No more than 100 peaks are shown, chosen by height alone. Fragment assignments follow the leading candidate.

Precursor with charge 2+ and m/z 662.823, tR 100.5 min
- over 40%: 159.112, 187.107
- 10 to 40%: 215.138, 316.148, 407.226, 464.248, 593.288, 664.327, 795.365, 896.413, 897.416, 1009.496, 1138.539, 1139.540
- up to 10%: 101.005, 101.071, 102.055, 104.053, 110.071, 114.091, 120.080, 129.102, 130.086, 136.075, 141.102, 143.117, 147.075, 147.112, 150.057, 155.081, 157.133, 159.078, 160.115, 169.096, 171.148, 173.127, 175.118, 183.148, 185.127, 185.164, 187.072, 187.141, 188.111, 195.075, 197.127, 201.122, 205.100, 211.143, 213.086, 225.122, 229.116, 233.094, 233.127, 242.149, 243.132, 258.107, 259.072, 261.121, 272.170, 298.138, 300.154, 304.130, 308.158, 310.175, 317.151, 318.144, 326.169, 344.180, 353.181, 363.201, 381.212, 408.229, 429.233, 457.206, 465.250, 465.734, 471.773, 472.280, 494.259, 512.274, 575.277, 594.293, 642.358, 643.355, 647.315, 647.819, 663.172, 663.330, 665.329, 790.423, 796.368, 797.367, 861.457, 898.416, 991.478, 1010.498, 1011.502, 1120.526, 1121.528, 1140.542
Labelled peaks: 147.112 -> y1, 310.175 -> y2, 407.226 -> y3, 464.248 -> y4, 593.288 -> y5, 795.365 -> y7, 896.413 -> y8, 1009.496 -> y9, 1138.539 -> y10, 187.107 -> b2, 316.148 -> b3, 429.233 -> b4, 129.102 -> y1-H2O, 130.086 -> y1-NH3, 575.277 -> y5-H2O, 991.478 -> y9-H2O, 1120.526 -> y10-H2O, 169.096 -> b2-H2O, 298.138 -> b3-H2O, 512.274 -> b5-H2O, 159.112 -> a2, 155.081 -> int. GP, 187.141 -> int. LT-CO, 197.127 -> int. LT-H2O, 201.122 -> int. VE-CO, 205.100 -> int. TM-CO, 215.138 -> int. LT, 225.122 -> int. EL-H2O, 229.116 -> int. VE, 233.094 -> int. TM, 233.127 -> int. PY-CO, 243.132 -> int. EL, 258.107 -> int. AEG, 261.121 -> int. PY, 304.130 -> int. TMA, 318.144 -> int. GPY, 326.169 -> int. ELT-H2O, 344.180 -> int. ELT, 102.055 -> imm. E, 104.053 -> imm. M, 136.075 -> imm. Y, 160.115 -> a2 isotope, 188.111 -> b2 isotope, 317.151 -> b3 isotope, 408.229 -> y3 isotope, 465.250 -> y4 isotope, 594.293 -> y5 isotope, 796.368 -> y7 isotope, 797.367 -> y7 2nd isotope, 897.416 -> y8 isotope, 898.416 -> y8 2nd isotope, 1010.498 -> y9 isotope, 1011.502 -> y9 2nd isotope, 1121.528 -> y10-H2O isotope, 1139.540 -> y10 isotope, 1140.542 -> y10 2nd isotope
Matches:
1. SVELTMAEGPYK (0.99)
PTMs: none
Chemical formula: C58H93N13O20S
Calculated mass: 1323.6381 Da
Share of listed intensity explained: 79%
Backbone bonds with an ion: 9 of 11
From protein: Neutral alpha-glucosidase AB (GANAB, Q14697)
Protein positions: 137-148
Protein's organism: Homo sapiens

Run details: Organism of origin: Homo sapiens. Sample details: material: colorectal tissue, microdissected cells (FFPE); clinical group: adenoma. Acquired with HCD fragmentation.